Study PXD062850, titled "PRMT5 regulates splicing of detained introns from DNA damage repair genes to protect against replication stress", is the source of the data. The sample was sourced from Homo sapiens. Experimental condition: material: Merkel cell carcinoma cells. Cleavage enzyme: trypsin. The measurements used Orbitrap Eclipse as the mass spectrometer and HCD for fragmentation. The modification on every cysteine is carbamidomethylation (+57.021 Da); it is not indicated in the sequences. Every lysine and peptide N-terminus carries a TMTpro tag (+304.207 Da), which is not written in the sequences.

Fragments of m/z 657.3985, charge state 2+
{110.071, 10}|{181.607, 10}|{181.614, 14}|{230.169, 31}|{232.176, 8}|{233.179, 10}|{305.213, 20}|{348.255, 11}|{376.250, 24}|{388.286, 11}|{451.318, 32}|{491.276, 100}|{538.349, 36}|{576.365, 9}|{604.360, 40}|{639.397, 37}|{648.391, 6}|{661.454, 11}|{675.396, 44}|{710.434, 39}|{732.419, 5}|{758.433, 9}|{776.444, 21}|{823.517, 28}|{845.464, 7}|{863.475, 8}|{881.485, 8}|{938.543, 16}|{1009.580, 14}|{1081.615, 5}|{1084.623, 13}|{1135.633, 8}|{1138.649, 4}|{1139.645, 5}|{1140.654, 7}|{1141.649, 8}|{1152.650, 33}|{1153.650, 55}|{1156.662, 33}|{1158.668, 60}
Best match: ADIATSK (prob. 99%)
Error: -1.8 ppm
Cleavages seen: 6 of 6
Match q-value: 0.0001
Source protein: Wings apart-like protein homolog (WAPL, Q7Z5K2)
Position in protein: 402-408
Neutral mass: 1312.782 Da
Stretches of unproven order: none
Ion assignments: {"305.213": "intact tag", "348.255": "a1", "376.250": "b1", "451.318": "y1", "491.276": "b2", "538.349": "y2", "576.365": "a3", "604.360": "b3", "639.397": "y3", "648.391": "prec-H2O++", "675.396": "b4", "710.434": "y4", "758.433": "b5-H2O", "776.444": "b5", "823.517": "y5", "845.464": "b6-H2O", "863.475": "b6", "938.543": "y6"}